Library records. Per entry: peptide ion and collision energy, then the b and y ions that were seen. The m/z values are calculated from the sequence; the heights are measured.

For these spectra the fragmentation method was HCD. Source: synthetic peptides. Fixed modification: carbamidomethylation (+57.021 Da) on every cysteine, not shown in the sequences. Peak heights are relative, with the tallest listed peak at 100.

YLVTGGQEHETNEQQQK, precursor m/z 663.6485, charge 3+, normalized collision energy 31
1) [147.113]=4 y(1)
2) [275.171]=5 y(2)
3) [277.155]=58 b(2)
4) [376.223]=4 b(3)
5) [403.230]=3 y(3)
6) [531.289]=4 y(4)
7) [571.265]=5 y(9)^2
8) [660.331]=2 y(5)
9) [699.816]=1 y(11)^2
10) [728.327]=8 y(12)^2
11) [756.837]=39 y(13)^2
12) [807.361]=86 y(14)^2
13) [856.895]=100 y(15)^2
14) [857.887]=21 b(15)^2
15) [875.422]=6 y(7)
16) [913.437]=12 y(16)^2
17) [1004.464]=6 y(8)
18) [1141.523]=7 y(9)
19) [1270.566]=2 y(10)

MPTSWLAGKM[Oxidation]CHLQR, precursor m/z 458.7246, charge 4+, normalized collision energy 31
1) [175.119]=39 y(1)
2) [303.178]=17 y(2)
3) [372.852]=8 y(9)^3
4) [416.262]=19 y(3)
5) [494.744]=5 y(7)^2
6) [501.583]=7 y(12)^3
7) [523.255]=47 y(8)^2
8) [553.320]=9 y(4)
9) [558.774]=100 y(9)^2
10) [567.617]=34 y(14)^3
11) [615.316]=53 y(10)^2
12) [708.355]=17 y(11)^2
13) [713.351]=16 y(5)
14) [751.871]=35 y(12)^2
15) [802.395]=41 y(13)^2
16) [860.387]=7 y(6)
17) [1045.503]=9 y(8)
18) [1116.540]=6 y(9)

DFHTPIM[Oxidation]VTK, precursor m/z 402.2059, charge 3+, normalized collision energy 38
1) [147.113]=45 y(1)
2) [248.160]=100 y(2)
3) [251.108]=3 b(4)^2
4) [263.103]=2 b(2)
5) [299.635]=3 b(5)^2
6) [347.229]=27 y(3)
7) [352.704]=2 y(6)^2
8) [356.177]=3 b(6)^2
9) [400.162]=55 b(3)
10) [494.264]=25 y(4)
11) [501.209]=50 b(4)
12) [598.262]=8 b(5)
13) [607.348]=2 y(5)
14) [704.401]=2 y(6)
15) [711.346]=5 b(6)